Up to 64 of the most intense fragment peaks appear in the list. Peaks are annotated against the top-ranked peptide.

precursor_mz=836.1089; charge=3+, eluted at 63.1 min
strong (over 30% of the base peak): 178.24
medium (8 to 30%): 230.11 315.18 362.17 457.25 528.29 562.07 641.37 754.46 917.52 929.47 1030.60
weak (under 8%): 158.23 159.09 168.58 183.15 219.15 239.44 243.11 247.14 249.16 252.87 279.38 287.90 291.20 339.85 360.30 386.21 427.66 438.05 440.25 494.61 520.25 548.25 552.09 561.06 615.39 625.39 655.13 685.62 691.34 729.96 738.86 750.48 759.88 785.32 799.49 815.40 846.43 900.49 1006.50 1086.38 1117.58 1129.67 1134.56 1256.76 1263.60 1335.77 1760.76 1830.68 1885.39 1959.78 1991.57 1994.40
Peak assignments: {"230.11": "y2", "386.21": "y3", "457.25": "y4", "528.29": "y5", "641.37": "y6", "754.46": "y7", "917.52": "y8", "1030.60": "y9", "1129.67": "y10", "247.14": "b2", "362.17": "b3", "548.25": "b4", "1006.50": "b8", "1134.56": "b9", "1263.60": "b10", "900.49": "y8-NH3", "219.15": "a2", "520.25": "a4", "159.09": "immonium W"}
Call: FVDWPTFLQENVLYILAARPN (99%)
Chemical formula: C120H176N28O31
Calculated monoisotopic mass: 2505.3056 Da
Mass error: -0.3 ppm
Intensity explained: 39%
Backbone bonds with an ion: 15 of 20
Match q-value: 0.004
Source protein: PHD finger protein 24 (PHF24, Q9UPV7)
Taxon: Homo sapiens
Measured neutral mass: 2505.305 Da
Termini: one end was not made by the enzyme
Order not fixed by the main ion series: F1-V2, P5-L8, P20-N21

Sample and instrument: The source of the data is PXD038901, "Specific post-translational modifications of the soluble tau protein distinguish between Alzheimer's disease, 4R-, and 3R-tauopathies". The biological source of the sample is Homo sapiens. The sample: material: post mortem brain cortex. Enzyme used for proteolysis: trypsin. Fragmentation: HCD; instrument: Orbitrap Fusion Lumos.